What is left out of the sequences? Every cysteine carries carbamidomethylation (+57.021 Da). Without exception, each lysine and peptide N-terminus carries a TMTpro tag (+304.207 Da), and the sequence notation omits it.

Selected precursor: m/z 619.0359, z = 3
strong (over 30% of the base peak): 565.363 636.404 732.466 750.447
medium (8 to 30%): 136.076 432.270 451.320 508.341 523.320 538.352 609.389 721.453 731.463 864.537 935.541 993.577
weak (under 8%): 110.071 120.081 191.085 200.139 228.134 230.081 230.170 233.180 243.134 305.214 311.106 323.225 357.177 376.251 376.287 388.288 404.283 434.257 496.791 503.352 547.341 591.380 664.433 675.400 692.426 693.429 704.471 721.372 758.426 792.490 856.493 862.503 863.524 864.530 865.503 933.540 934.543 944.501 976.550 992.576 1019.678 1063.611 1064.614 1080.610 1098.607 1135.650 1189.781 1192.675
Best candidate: AFINLEAAGVGGK - 0.99
Modified residues: only the fixed ones | Chemical formula: C72[13C]14H141N17[15N]4O23 | Monoisotopic mass: 1854.0860 Da | Error: -0.1 ppm | Observed mass: 1854.086 Da | Order not shown by the fragments: none
Identified fragments:
120.081: imm. F
200.139: IN-CO internal
228.134: IN internal
243.134: LE internal
305.214: intact tag
357.177: NLE internal
376.251: b1
432.270: y7^2
451.320: y1
496.791: y8^2
508.341: y2
523.320: b2
565.363: y3
636.404: b3
664.433: y4
721.453: y5
750.447: b4
792.490: y6
863.524: b5
864.530: b5 isotope
992.576: b6
1063.611: b7

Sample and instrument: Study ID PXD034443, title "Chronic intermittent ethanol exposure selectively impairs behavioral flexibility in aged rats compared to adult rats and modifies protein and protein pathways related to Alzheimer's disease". The sample material stems from Rattus norvegicus. Sample conditions: material: hippocampus; time: aged (70 weeks old at start); tmt mix: ethanol gavage and water gavage rats; fraction: 14. The digesting enzyme was trypsin. Data acquired on Q Exactive HF.